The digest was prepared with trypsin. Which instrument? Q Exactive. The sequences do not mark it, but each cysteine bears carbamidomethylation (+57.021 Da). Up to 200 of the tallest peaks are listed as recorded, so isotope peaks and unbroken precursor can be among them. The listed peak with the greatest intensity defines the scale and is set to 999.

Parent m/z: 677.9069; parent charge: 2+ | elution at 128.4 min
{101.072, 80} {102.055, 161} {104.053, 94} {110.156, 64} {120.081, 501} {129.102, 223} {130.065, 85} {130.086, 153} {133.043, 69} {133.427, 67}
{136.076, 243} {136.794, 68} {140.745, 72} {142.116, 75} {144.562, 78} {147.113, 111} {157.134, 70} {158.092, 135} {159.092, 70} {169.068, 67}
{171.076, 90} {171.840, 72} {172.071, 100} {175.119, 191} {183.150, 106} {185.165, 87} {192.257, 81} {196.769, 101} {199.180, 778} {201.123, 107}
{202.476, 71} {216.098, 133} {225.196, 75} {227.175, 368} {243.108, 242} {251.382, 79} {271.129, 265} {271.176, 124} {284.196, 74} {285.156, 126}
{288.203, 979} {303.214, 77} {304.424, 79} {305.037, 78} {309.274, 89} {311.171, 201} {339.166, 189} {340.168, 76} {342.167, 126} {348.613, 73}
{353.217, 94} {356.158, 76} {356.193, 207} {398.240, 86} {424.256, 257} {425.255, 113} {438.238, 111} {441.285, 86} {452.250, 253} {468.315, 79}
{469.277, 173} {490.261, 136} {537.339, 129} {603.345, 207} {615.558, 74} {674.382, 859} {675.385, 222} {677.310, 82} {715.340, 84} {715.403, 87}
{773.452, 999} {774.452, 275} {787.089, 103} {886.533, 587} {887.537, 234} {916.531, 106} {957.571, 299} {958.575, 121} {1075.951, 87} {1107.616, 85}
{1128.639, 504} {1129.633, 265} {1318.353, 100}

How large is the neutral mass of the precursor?
1353.799 Da, where the mass equals 2 times (m/z − 1.00728).

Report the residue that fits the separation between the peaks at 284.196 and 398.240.
The observed gap, 114.044, agrees with the residue mass of asparagine (N), 114.043.

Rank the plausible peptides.
LLGNALVALSDLR (0.99)

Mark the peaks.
{"158.092": "y1-NH3", "172.071": "GN internal", "175.119": "y1", "199.180": "a2", "201.123": "LS internal", "227.175": "b2", "243.108": "GNA internal", "271.176": "y2-NH3", "284.196": "b3", "285.156": "LGN internal", "288.203": "y2", "356.193": "LGNA internal", "398.240": "b4", "441.285": "a5", "452.250": "b5-NH3", "469.277": "b5", "490.261": "y4", "603.345": "y5", "674.382": "y6", "675.385": "y6 13C", "773.452": "y7", "774.452": "y7 13C", "886.533": "y8", "887.537": "y8 13C", "957.571": "y9", "958.575": "y9 13C", "1128.639": "y11", "1129.633": "y11 13C"}